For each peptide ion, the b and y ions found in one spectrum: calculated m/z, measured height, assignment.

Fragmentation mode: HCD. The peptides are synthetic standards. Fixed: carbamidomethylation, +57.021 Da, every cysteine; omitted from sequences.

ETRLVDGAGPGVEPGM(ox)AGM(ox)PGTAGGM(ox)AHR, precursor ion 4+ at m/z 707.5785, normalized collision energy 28
mz:175.119 int:8 <y1>
mz:312.178 int:4 <y2>
mz:322.650 int:3 <y6 2+>
mz:358.169 int:4 <y7 2+>
mz:387.199 int:2 <b3>
mz:421.722 int:2 <b8 2+>
mz:450.233 int:5 <b9 2+>
mz:485.730 int:16 <y10 2+>
mz:498.759 int:4 <b10 2+>
mz:516.224 int:19 <y16 3+>
mz:527.270 int:11 <b11 2+>
mz:576.804 int:6 <b12 2+>
mz:587.272 int:4 <y5>
mz:587.758 int:2 <y12 2+>
mz:599.351 int:6 <b5>
mz:623.277 int:4 <y13 2+>
mz:641.325 int:2 <b13 2+>
mz:643.619 int:2 <y20 3+>
mz:644.293 int:22 <y6>
mz:696.794 int:4 <y14 2+>
mz:714.378 int:18 <b6>
mz:715.330 int:15 <y7>
mz:725.305 int:6 <y15 2+>
mz:773.832 int:100 <y16 2+>
mz:816.378 int:8 <y8>
mz:838.353 int:9 <y17 2+>
mz:842.437 int:32 <b8>
mz:873.400 int:3 <y9>
mz:887.887 int:2 <y18 2+>
mz:899.458 int:64 <b9>
mz:916.398 int:4 <y19 2+>
mz:964.924 int:4 <y20 2+>
mz:970.452 int:40 <y10>
mz:1053.532 int:27 <b11>
mz:1117.488 int:2 <y11>
mz:1152.601 int:12 <b12>
mz:1174.509 int:2 <y12>
mz:1245.546 int:2 <y13>
mz:1281.643 int:25 <b13>

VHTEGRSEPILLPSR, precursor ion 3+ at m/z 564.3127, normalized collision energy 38
mz:175.119 int:19 <y1>
mz:180.106 int:1 <y3 2+>
mz:237.135 int:51 <b2>
mz:262.151 int:2 <y2>
mz:338.182 int:2 <b3>
mz:359.204 int:28 <y3>
mz:398.258 int:2 <y7 2+>
mz:448.715 int:2 <b8 2+>
mz:472.288 int:17 <y4>
mz:497.241 int:3 <b9 2+>
mz:585.372 int:22 <y5>
mz:612.857 int:31 <y11 2+>
mz:677.378 int:22 <y12 2+>
mz:698.456 int:5 <y6>
mz:727.902 int:100 <y13 2+>
mz:795.509 int:35 <y7>
mz:896.422 int:3 <b8>
mz:924.551 int:3 <y8>
mz:1011.583 int:8 <y9>
mz:1106.559 int:2 <b10>

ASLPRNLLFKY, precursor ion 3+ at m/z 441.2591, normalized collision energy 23
mz:159.076 int:8 <b2>
mz:182.081 int:3 <y1>
mz:229.126 int:1 <y3 2+>
mz:263.161 int:1 <b5 2+>
mz:272.160 int:1 <b3>
mz:285.668 int:1 <y4 2+>
mz:310.176 int:3 <y2>
mz:320.182 int:1 <b6 2+>
mz:342.210 int:1 <y5 2+>
mz:369.213 int:1 <b4>
mz:376.724 int:2 <b7 2+>
mz:433.266 int:1 <b8 2+>
mz:457.245 int:7 <y3>
mz:477.282 int:1 <y7 2+>
mz:525.808 int:100 <y8 2+>
mz:570.329 int:5 <y4>
mz:582.350 int:44 <y9 2+>
mz:625.866 int:42 <y10 2+>
mz:639.357 int:2 <b6>
mz:683.413 int:1 <y5>
mz:752.441 int:2 <b7>
mz:797.456 int:1 <y6>
mz:865.525 int:1 <b8>
mz:1012.594 int:1 <b9>
mz:1050.609 int:1 <y8>

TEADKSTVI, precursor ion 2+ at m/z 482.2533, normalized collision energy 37
mz:132.102 int:65 <y1>
mz:231.098 int:100 <b2>
mz:231.170 int:12 <y2>
mz:302.135 int:12 <b3>
mz:417.162 int:14 <b4>
mz:545.257 int:6 <b5>
mz:547.345 int:8 <y5>
mz:632.289 int:12 <b6>
mz:662.372 int:4 <y6>
mz:733.336 int:8 <b7>
mz:733.409 int:13 <y7>
mz:832.405 int:3 <b8>

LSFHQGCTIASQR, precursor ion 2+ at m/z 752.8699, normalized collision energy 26
mz:175.119 int:8 <y1>
mz:201.123 int:4 <b2>
mz:303.178 int:3 <y2>
mz:390.210 int:13 <y3>
mz:461.247 int:17 <y4>
mz:485.251 int:29 <b4>
mz:510.748 int:3 <y9 2+>
mz:574.331 int:6 <y5>
mz:579.278 int:100 <y10 2+>
mz:613.309 int:41 <b5>
mz:652.812 int:52 <y11 2+>
mz:670.331 int:5 <b6>
mz:675.378 int:7 <y6>
mz:696.328 int:33 <y12 2+>
mz:830.361 int:5 <b7>
mz:835.409 int:12 <y7>
mz:892.431 int:91 <y8>
mz:931.409 int:4 <b8>
mz:1020.489 int:84 <y9>
mz:1044.493 int:7 <b9>
mz:1115.530 int:8 <b10>
mz:1157.548 int:12 <y10>
mz:1304.616 int:2 <y11>

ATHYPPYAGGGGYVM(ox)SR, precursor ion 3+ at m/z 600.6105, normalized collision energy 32
mz:175.119 int:4 <y1>
mz:254.631 int:8 <y4 2+>
mz:262.151 int:18 <y2>
mz:285.637 int:20 <b5 2+>
mz:310.151 int:35 <b3>
mz:334.164 int:34 <b6 2+>
mz:336.163 int:11 <y5 2+>
mz:364.673 int:4 <y6 2+>
mz:393.184 int:13 <y7 2+>
mz:409.186 int:52 <y3>
mz:415.695 int:12 <b7 2+>
mz:450.206 int:4 <y9 2+>
mz:451.214 int:4 <b8 2+>
mz:473.214 int:40 <b4>
mz:479.725 int:2 <b9 2+>
mz:485.724 int:2 <y10 2+>
mz:508.255 int:100 <y4>
mz:565.257 int:3 <b12 2+>
mz:570.267 int:30 <b5>
mz:667.320 int:8 <b6>
mz:671.318 int:36 <y5>
mz:728.340 int:35 <y6>
mz:785.361 int:40 <y7>
mz:830.383 int:44 <b7>
mz:842.383 int:38 <y8>
mz:899.404 int:69 <y9>
mz:901.420 int:20 <b8>
mz:958.442 int:4 <b9>
mz:970.441 int:24 <y10>
mz:1129.506 int:10 <b12>
mz:1133.504 int:3 <y11>

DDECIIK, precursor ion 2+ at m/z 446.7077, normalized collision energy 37
mz:147.113 int:100 <y1>
mz:231.061 int:36 <b2>
mz:260.197 int:72 <y2>
mz:360.104 int:12 <b3>
mz:373.281 int:12 <y3>
mz:520.134 int:8 <b4>
mz:533.312 int:27 <y4>
mz:662.354 int:23 <y5>
mz:777.381 int:19 <y6>

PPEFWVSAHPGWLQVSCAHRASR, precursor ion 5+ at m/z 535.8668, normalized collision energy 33
mz:175.119 int:10 <y1>
mz:195.113 int:3 <b2>
mz:313.678 int:3 <y5 2+>
mz:315.487 int:4 <y8 3+>
mz:324.155 int:5 <b3>
mz:333.188 int:4 <y3>
mz:349.196 int:6 <y6 2+>
mz:429.212 int:13 <y7 2+>
mz:471.224 int:7 <b4>
mz:472.728 int:92 <y8 2+>
mz:522.262 int:100 <y9 2+>
mz:526.253 int:10 <b9 2+>
mz:542.276 int:2 <y14 3+>
mz:586.291 int:41 <y10 2+>
mz:603.291 int:29 <b11 2+>
mz:640.652 int:4 <y17 3+>
mz:642.833 int:3 <y11 2+>
mz:657.303 int:16 <b5>
mz:673.674 int:3 <y18 3+>
mz:696.330 int:33 <b12 2+>
mz:735.873 int:3 <y12 2+>
mz:752.872 int:19 <b13 2+>
mz:756.372 int:3 <b6>
mz:805.392 int:6 <b21 3+>
mz:812.910 int:18 <y14 2+>
mz:816.902 int:9 <b14 2+>
mz:914.441 int:4 <b8>
mz:1051.500 int:10 <b9>